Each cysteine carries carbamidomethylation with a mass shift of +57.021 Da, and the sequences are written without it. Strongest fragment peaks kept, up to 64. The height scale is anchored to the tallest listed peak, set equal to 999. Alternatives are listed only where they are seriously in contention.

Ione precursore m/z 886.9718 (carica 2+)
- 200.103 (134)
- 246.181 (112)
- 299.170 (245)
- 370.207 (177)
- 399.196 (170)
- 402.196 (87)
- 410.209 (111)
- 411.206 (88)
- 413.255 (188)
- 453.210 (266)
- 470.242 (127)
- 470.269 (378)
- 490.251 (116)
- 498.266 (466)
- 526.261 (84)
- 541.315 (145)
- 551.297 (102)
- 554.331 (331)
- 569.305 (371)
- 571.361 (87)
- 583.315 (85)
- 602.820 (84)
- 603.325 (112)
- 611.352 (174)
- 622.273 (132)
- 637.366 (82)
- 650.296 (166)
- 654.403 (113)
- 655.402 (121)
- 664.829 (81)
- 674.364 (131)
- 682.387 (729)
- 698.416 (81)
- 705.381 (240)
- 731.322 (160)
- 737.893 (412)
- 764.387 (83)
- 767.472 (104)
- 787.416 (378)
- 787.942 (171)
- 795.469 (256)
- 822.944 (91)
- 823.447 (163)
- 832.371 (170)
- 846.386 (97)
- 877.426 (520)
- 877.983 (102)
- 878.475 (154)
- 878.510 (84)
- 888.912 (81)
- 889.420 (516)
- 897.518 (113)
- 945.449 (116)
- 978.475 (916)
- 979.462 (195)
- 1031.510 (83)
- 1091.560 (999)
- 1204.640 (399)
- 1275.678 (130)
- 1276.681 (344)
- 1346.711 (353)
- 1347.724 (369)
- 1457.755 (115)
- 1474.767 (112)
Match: GAAVQAAILTGDKSEDVK
Estimated probability: 0.99
Alternatives: nothing close
Mods: none
Formula: C75H129N21O28
Precursor error: -1.4 ppm
Bond coverage: 12 of 17
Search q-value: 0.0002
Precursor neutral mass: 1771.929 Da
Peptide ends: one end was not made by the enzyme
Order taken from the database: G1-A2, G11-D12, K13-S14, E15-D16, V17-K18
Matched peaks: 200.103: b3+ | 246.181: y2+ | 299.170: b4+ | 370.207: AAVQ internal | 402.196: TGDK internal | 410.209: b5-NH3+ | 470.269: a6+ | 490.251: y4+ | 498.266: b6+ | 551.297: b7-H2O+ | 569.305: b7+ | 602.820: y11++ | 603.325: y11++ isotope | 682.387: b8+ | 705.381: y6+ | 737.893: y14++ | 764.387: b16++ | 767.472: a9+ | 787.416: y15++ | 795.469: b9+ | 822.944: y16++ | 823.447: y16++ isotope | 877.426: y8+ | 878.510: b10-H2O+ | 978.475: y9+ | 1091.560: y10+ | 1204.640: y11+ | 1275.678: y12+ | 1346.711: y13+ | 1347.724: y13+ isotope | 1457.755: y14-NH3+ | 1474.767: y14+

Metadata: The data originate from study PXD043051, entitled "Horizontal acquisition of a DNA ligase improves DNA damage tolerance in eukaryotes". Sample from Adineta vaga. The protease used was trypsin. Run on timsTOF Pro.